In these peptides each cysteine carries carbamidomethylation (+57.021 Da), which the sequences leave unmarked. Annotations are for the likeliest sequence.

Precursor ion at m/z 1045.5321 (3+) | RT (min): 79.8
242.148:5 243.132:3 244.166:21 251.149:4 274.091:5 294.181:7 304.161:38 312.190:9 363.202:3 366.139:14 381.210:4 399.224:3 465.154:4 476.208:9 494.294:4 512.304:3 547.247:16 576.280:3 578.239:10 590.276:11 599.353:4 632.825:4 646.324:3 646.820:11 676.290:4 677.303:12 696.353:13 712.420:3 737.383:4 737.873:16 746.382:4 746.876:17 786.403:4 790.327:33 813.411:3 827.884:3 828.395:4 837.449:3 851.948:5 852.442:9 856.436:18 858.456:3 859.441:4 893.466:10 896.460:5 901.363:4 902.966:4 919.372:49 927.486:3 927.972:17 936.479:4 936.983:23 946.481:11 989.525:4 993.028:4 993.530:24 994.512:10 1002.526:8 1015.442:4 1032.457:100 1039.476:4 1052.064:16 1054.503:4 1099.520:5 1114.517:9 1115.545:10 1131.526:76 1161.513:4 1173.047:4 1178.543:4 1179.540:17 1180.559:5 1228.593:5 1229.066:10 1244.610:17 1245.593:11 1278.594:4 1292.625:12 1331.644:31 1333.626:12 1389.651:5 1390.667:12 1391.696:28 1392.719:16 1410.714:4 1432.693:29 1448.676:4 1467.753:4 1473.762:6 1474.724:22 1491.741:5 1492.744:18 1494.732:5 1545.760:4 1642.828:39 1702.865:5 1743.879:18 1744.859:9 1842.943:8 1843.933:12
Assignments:
m/z 304.161: y2+ +ER
m/z 476.208: y4+ +GD
m/z 547.247: y5+ +A
m/z 676.290: y6+ +E
m/z 790.327: y7+ +N
m/z 919.372: y8+ +E
m/z 1032.457: y9+ +I
m/z 1131.526: y10+ +V
m/z 1244.610: y11+ +L
m/z 1331.644: y12+ +S
m/z 1432.693: y13+ +T
m/z 1545.760: y14+ +L
m/z 1642.828: y15+ +P
m/z 1743.879: y16+ +T
m/z 1842.943: y17+ +V
m/z 1179.540: b10+
m/z 1292.625: b11+ +I
m/z 646.820: b11++
m/z 1391.696: b12+ +V
m/z 696.353: b12++
m/z 1492.744: b13+ +T
m/z 746.876: b13++
m/z 1702.865: b15+ +PL
m/z 851.948: b15++
m/z 1002.526: b18++ +TSL
m/z 1052.064: b19++ +V
m/z 901.363: y8-H2O+
m/z 1015.442: y9-NH3+
m/z 813.411: y15-NH3++
m/z 1115.545: b10-CH4SO+
m/z 1474.724: b13-H2O+
m/z 737.873: b13-H2O++
m/z 786.403: b14-H2O++
m/z 893.466: b16-H2O++
m/z 936.983: b17-H2O++
m/z 993.530: b18-H2O++
m/z 243.132: LQ(+0.98) internal
m/z 251.149: HI internal
m/z 294.181: TPL-H2O internal
m/z 312.190: TPL internal
m/z 399.224: PLTS internal
m/z 512.304: PLTSL internal
m/z 852.442: b15++ iso1
m/z 1843.933: y17+ iso1
Candidate: SILQ(+0.98)M(+15.99)SLDHHIVTPLTSLVIENEAGDER
Posterior probability: 65%

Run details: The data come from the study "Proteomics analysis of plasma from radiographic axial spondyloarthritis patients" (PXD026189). The sample analysed here came from Homo sapiens. Conditions of this sample: material: depleted plasma; treatment: adalimumab; clinical group: axial spondyloarthritis, responder. For digestion, trypsin was used. The instrument in this experiment was Q Exactive HF.